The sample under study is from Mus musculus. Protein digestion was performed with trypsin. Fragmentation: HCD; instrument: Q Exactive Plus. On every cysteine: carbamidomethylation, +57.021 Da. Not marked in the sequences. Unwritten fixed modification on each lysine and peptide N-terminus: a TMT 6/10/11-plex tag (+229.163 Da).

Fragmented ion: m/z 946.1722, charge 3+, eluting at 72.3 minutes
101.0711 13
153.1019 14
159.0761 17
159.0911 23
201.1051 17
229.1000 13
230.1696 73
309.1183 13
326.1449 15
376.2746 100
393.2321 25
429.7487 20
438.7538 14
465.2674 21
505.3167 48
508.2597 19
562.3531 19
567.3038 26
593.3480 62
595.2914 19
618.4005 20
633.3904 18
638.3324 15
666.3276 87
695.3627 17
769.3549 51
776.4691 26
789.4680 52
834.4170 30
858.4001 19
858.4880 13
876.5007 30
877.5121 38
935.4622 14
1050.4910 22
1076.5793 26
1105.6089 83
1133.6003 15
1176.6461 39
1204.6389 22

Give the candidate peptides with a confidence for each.
YLSPVSAEGAQGGTIAPMTGTIEK (0.99)

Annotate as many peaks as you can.
- y(1), 376.2746
- y(8), 1105.6089
- intact tag, 230.1696
- b(3), 593.3480
- b(5), 789.4680
- y(2), 505.3167
- y(9), 1176.6461
- y(6), 877.5121
- b(6), 876.5007
- y(5), 776.4691
- b(8), 1076.5793
- b(1), 393.2321
- b(10), 1204.6389
- y(3), 618.4005
- int. SA, 159.0761
- int. PM-CO, 201.1051
- b(9), 1133.6003
- b(6)-H2O, 858.4880
- Q immonium, 101.0711
- int. PM, 229.1000